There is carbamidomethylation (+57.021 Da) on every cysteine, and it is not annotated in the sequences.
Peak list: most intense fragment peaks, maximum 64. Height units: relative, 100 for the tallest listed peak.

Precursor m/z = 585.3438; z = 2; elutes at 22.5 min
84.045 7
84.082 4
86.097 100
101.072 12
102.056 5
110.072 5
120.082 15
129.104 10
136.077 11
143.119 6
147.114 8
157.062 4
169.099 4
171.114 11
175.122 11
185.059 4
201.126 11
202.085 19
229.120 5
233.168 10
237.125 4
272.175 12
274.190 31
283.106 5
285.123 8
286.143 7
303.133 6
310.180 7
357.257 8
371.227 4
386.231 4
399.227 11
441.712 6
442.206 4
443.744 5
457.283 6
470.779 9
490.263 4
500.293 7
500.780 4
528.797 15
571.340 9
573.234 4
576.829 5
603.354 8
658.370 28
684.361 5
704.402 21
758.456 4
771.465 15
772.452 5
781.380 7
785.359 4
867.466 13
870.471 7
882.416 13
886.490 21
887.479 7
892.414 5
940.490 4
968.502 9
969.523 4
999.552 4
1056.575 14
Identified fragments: y1 at 175.122, y2 at 272.175, y4 at 457.283, y5 at 571.340, y6 at 658.370, y7 at 771.465, y7^2 at 386.231, y8 at 886.490, y8^2 at 443.744, y9 at 999.552, y9^2 at 500.293, y10 at 1056.575, y10^2 at 528.797, b2 at 171.114, b4 at 399.227, a2 at 143.119, precursor-NH3^2 at 576.829, internal LS at 201.126, internal SN at 202.085, internal LD at 229.120, internal GLD at 286.143, imm. K-NH3 at 84.082, imm. L/I at 86.097
Suggested sequence: IGLDLSNGKPR
Posterior probability: 99%
Competing matches: -
Calculated monoisotopic mass: 1168.6564 Da
Precursor mass error: +14.2 ppm
Matched intensity: 51%
Bond coverage: 9 of 10
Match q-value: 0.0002
Taxon: Homo sapiens
Specificity: one end was not made by the enzyme
Order taken from the database: G8-K9

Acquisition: The biological source of the sample is Homo sapiens. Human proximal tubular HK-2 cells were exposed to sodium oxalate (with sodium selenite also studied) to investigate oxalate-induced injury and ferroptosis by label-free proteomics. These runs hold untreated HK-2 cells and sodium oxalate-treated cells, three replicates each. Recorded for this sample: strain: HK-2; material: cells. The proteins were cleaved with trypsin. Instrument and fragmentation method: Q Exactive, HCD.